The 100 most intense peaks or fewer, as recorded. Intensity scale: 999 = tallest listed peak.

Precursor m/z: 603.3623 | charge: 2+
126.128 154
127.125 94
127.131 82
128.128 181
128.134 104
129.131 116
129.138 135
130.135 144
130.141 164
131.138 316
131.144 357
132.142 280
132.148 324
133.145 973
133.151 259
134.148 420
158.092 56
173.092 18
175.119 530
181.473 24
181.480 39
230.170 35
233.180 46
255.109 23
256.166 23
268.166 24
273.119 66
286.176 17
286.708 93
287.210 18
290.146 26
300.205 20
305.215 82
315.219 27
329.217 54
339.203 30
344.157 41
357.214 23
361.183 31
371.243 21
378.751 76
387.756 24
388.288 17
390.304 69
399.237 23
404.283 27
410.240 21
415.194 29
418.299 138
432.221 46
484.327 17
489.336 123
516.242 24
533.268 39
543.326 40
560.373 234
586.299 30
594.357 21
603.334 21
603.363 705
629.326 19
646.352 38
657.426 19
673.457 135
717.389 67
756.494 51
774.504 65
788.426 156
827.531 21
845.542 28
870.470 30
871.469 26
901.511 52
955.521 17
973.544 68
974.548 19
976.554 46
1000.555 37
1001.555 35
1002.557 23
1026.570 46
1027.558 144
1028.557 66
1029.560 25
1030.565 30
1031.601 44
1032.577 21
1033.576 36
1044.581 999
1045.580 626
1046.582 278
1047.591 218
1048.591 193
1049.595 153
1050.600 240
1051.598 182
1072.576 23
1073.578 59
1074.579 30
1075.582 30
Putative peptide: (tmtpro)-LAALTAADR - secure
Molecular formula: C46[13C]7H93N13[15N]2O16
Monoisotopic mass: 1204.7100 Da
Precursor mass error: +0.0 ppm
Intensity explained: 61%
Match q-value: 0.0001
Organism: Mus musculus
Ions assigned:
175.119	y1
290.146	y2
361.183	y3
432.221	y4
533.268	y5
646.352	y6
717.389	y7
788.426	y8
418.299	b1
489.336	b2
560.373	b3
673.457	b4
774.504	b5
845.542	b6
1031.601	b8
158.092	y1-17
273.119	y2-17
344.157	y3-17
415.194	y4-17
516.242	y5-17
629.326	y6-17
756.494	b5-18
827.531	b6-18
390.304	a1
594.357	precursor-18(2+)
603.363	precursor(2+)
173.092	internal TA
256.166	internal AAL
268.166	internal ALT-18
286.176	internal ALT
357.214	internal AALT
305.215	whole tag
126.128	reporter ion
127.125	reporter ion
127.131	reporter ion
128.128	reporter ion
128.134	reporter ion
129.131	reporter ion
129.138	reporter ion
130.135	reporter ion
130.141	reporter ion
131.138	reporter ion
131.144	reporter ion
132.142	reporter ion
132.148	reporter ion
133.145	reporter ion
133.151	reporter ion
134.148	reporter ion

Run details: The study covers Homo sapiens and Mus musculus. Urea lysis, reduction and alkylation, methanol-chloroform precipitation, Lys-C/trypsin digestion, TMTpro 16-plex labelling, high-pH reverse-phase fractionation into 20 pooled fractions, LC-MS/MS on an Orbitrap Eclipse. Sample conditions: run type: fraction series; material: hippocampus; tmt channels: wild type and Crbn knockout mice (4 each); fraction: 14. The digest was prepared with trypsin. Peptides were fragmented with HCD and the spectra were recorded on Orbitrap Eclipse.